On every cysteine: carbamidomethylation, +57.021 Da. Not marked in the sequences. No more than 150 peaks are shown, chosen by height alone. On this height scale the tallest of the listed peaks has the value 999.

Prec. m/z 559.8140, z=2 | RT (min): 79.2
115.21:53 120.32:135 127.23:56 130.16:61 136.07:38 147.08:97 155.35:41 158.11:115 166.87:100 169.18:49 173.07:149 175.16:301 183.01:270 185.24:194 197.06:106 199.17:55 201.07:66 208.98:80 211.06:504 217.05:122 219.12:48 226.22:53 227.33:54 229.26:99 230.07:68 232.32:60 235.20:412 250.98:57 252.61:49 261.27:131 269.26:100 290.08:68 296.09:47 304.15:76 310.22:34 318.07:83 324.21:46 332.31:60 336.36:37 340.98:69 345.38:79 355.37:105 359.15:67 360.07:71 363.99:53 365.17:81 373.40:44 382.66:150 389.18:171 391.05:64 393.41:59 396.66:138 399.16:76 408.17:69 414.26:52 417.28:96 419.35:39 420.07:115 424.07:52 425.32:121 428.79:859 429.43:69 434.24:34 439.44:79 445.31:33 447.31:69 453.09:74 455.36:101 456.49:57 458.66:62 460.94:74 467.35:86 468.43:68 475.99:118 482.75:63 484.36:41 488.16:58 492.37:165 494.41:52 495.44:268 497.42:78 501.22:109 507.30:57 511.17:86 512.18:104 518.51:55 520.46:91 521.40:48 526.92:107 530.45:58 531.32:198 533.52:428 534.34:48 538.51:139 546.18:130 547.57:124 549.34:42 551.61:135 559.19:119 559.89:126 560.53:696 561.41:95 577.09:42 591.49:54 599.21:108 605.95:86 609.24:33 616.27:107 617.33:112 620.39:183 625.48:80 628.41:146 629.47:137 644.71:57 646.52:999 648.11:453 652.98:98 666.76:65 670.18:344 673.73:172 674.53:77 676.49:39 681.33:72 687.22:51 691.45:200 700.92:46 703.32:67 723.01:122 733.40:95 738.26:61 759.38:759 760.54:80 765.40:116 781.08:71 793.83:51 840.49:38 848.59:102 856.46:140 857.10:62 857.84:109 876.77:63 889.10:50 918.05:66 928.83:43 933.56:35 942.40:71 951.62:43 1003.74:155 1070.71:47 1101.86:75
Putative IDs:
1. DFPIILTSGR (99%)
Mods: none | Calculated monoisotopic mass: 1117.6132 Da | Error: +0.3 ppm | Cleavages seen: 7 of 9 | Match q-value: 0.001 | Precursor neutral mass: 1117.613 Da | Order not shown by the fragments: L6-S8
Peak assignments: Imm-F (120.32); y1-NH3 (158.11); y1 (175.16); y2 (232.32); a2 (235.20); a3 (332.31); y4 or y8-H2O++ (420.07); y8++ (428.79); a4 (445.31); b4-H2O (455.36); y5 (533.52); y5 isotope (534.34); y6-H2O (628.41); y6 (646.52); y7 (759.38); y7 isotope (760.54); y8 (856.46); y9 (1003.74)

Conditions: Sample species: Methylorubrum extorquens PA1. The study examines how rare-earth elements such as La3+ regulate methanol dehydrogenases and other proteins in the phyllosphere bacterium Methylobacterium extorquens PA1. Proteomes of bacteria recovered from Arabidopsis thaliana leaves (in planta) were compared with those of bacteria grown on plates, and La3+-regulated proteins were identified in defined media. Sample details: strain: PA1; material: bacterial cells. Digestion: trypsin. Spectra were recorded on Orbitrap Fusion using HCD fragmentation. Low-resolution MS/MS; allow 0.5 m/z on fragment masses.